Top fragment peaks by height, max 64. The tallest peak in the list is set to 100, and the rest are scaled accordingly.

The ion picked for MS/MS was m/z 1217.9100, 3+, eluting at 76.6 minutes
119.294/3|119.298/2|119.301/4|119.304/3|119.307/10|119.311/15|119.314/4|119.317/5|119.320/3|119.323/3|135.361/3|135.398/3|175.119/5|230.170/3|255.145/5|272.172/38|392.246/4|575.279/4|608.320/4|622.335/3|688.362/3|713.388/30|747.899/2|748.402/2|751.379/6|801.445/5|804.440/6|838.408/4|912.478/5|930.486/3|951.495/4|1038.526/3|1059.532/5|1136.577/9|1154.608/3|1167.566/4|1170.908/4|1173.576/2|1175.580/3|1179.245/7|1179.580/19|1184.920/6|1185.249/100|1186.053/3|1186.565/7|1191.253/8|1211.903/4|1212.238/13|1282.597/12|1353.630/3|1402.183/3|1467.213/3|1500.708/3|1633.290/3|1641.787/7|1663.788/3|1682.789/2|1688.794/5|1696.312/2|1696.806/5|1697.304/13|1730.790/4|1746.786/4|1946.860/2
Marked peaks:
- 175.119: y1 +R
- 272.172: y2 +P
- 575.279: y5 +SSE
- 688.362: y6 +L
- 801.445: y7 +L
- 930.486: y8 +E
- 1059.532: y9 +E
- 608.320: y10^2 +R
- 713.388: y12^2 +PI
- 392.246: b1 +(+304.21)-S
- 622.335: b3 +TE
- 751.379: b4 +E
- 838.408: b5 +S
- 951.495: b6 +L
- 1038.526: b7 +S
- 1167.566: b8 +E
- 1282.597: b9 +D
- 1353.630: b10 +A
- 1500.708: b11 +F
- 1730.790: b13 +TE
- 1946.860: b15 +SE
- 255.145: y2-NH3
- 912.478: y8-H2O
- 747.899: y13-H3PO4^2
- 804.440: y14-H3PO4^2
- 1136.577: y20-H3PO4^2
- 1402.183: y25-H3PO4^2
- 1641.787: b27-H3PO4^2
- 1185.249: precursor-H3PO4^3
- 1211.903: precursor-H2O^3
- 1212.238: precursor-NH3^3
- 748.402: y13-H3PO4^2 iso1
Proposed peptide: (+304.21)-STEESLSEDAFTESELS(+79.97)PIREELLSSEPR, probability 0.99
Modified residues: a TMTpro tag on the N-terminus and phosphorylation on S17 | Formula: C145[13C]7H245N36[15N]2O63P | Mass error: +0.9 ppm | Matched intensity: 65% | Protein: Oxidation resistance protein 1 (Oxr1, Q4KMM3) | Protein positions: 330-358 | Species: Mus musculus | Precursor neutral mass: 3650.708 Da | Order taken from the database: T2-E3, T12-E13, S14-E15, L16-S17, P18-I19, S25-E27

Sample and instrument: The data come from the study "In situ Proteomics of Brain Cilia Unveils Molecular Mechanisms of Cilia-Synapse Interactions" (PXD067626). Source species: Mus musculus. Experimental condition: extract: streptavidin-enriched biotinylated proteins. Proteins were subjected to digestion with trypsin. Spectra were acquired by HCD fragmentation.